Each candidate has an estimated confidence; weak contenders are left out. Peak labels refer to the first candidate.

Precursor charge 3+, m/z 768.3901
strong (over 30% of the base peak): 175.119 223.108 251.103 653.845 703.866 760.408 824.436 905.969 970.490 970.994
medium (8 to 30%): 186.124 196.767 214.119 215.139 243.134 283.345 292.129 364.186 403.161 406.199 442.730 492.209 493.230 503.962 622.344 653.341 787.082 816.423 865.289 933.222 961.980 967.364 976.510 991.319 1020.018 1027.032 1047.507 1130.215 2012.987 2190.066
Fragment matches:
175.119 y1 +R
622.344 y5
653.341 y11²⁺
703.866 y12²⁺ +T
760.408 y13²⁺ +I
824.436 y14²⁺ +Q
905.969 y15²⁺ +Y
970.490 y16²⁺ +E
1027.032 y17²⁺ +I
251.103 b2 +SY
364.186 b3 +I
493.230 b4 +E
976.510 y8-NH3
961.980 y16-NH3²⁺
223.108 a2
186.124 internal VN-CO
214.119 internal VN
215.139 internal IT
243.134 internal IE
292.129 internal YQ
406.199 internal YIE
653.845 y11²⁺ M+1
970.994 y16²⁺ M+1
Top hit: SYIEYQITPNTTNRPVNHR
Match confidence: very high
Next best: nothing close
Modified residues: none
Formula: C100H155N31O32
Mass error: +1.3 ppm
Protein: Sorting nexin (snx9b, A0A8C4GTW9)
Position in protein: 302-320

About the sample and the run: Organism: Dicentrarchus labrax. Sample conditions: material: liver; time: 85 days of feeding. The sample was digested using trypsin. What were the spectra measured on? Q Exactive.